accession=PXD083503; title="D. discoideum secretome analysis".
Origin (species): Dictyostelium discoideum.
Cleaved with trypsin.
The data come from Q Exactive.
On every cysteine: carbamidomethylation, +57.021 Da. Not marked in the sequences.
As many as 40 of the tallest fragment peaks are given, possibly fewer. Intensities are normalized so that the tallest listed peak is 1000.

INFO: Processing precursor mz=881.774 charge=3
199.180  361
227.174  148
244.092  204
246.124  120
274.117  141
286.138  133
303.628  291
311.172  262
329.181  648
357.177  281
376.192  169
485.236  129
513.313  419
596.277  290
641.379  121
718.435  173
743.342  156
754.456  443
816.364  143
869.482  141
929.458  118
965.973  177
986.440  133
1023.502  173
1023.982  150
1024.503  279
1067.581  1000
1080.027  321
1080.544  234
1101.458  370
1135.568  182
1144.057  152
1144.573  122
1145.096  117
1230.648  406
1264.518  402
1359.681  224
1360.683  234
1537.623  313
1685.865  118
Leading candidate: AN[Deamidated]GIQLDFVSTHEYPTDIQPLQR [fairly confident, 95%]
Mods: deamidation on N2
Elemental formula: C117H179N31O39
Matched intensity: 54%
Backbone bonds with an ion: 12 of 22
Source protein: Beta-xylosidase-like protein (DDB_G0288289, Q54J53)
Position in protein: 237-259
Order not fixed by the main ion series: A1-G3, F8-H12, P15-T16, P20-R23
Labelled peaks:
- 244.09: b(3)
- 286.14: internal-N[Deamidated]GI
- 329.18: a(4)
- 357.18: b(4)
- 485.24: b(5)
- 513.31: y(4)
- 641.38: y(5)
- 754.46: y(6)
- 869.48: y(7)
- 965.97: y(16)^2+
- 1023.50: y(17)^2+
- 1067.58: y(9)
- 1080.03: y(18)^2+
- 1135.57: y(19)-NH3^2+
- 1144.06: y(19)^2+
- 1230.65: y(10)
- 1359.68: y(11)
- 1360.68: y(11) M+1